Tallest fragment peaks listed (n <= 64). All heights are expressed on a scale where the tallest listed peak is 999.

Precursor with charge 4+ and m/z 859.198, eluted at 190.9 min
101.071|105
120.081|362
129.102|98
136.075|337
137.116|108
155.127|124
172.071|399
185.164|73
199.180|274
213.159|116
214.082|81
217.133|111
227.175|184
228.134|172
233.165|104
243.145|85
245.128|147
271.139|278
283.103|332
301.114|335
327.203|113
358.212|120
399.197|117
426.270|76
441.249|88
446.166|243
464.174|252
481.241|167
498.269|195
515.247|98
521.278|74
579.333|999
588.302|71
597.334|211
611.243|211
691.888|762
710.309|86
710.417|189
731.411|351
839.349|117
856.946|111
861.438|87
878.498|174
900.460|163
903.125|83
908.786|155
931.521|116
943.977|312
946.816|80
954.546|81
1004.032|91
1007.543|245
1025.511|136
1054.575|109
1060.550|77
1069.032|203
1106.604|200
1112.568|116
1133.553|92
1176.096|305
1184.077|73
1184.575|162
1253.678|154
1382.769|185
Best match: GNVQVVIPFLTESYSSSQDPPEKSIPIC[Carbamidomethyl]TLK
Estimated probability: 99%
Chemical formula: C153H245N37O50S
Theoretical neutral mass: 3432.7487 Da
Cleavages seen: 18 of 30
Source protein: Ubiquitin-like modifier-activating enzyme 1 (UBA1, P22314)
Protein's organism: Homo sapiens
Measured neutral mass: 3432.763 Da
Order not fixed by the main ion series: G1-N2, P8-F9, S17-D19, P20-K23, S24-I25, P26-I27, C28-K31
Matched peaks:
m/z 521.28: y4
m/z 731.41: y6
m/z 931.52: y8
m/z 1382.77: y12
m/z 691.89: y12++
m/z 856.95: y15++
m/z 900.46: y16++
m/z 943.98: y17++
m/z 1025.51: y18++
m/z 1069.03: y19++
m/z 1133.55: y20++
m/z 1184.08: y21++
m/z 908.79: y24+++
m/z 172.07: b2
m/z 271.14: b3
m/z 399.20: b4
m/z 498.27: b5
m/z 597.33: b6
m/z 710.42: b7
m/z 954.55: b9
m/z 129.10: y1-H2O
m/z 481.24: b5-NH3
m/z 243.15: a3
m/z 185.16: internal VI-CO
m/z 213.16: internal VI
m/z 217.13: internal PF-CO
m/z 228.13: internal VQ
m/z 245.13: internal PF
m/z 327.20: internal VQV
m/z 358.21: internal IPF
m/z 426.27: internal VQVV
m/z 588.30: internal PFLTE
m/z 101.07: imm. Q
m/z 120.08: imm. F
m/z 136.08: imm. Y
m/z 1184.58: y21++ isotope

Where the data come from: Source organism: Homo sapiens. The sample: material: prostate tissue (FFPE radical prostatectomy); extract: whole cell protein extract, SAX fractionated; method: Super-SILAC spike-in reference, Q Exactive. Enzymatic digestion was performed using trypsin. Fragment ions were generated by HCD.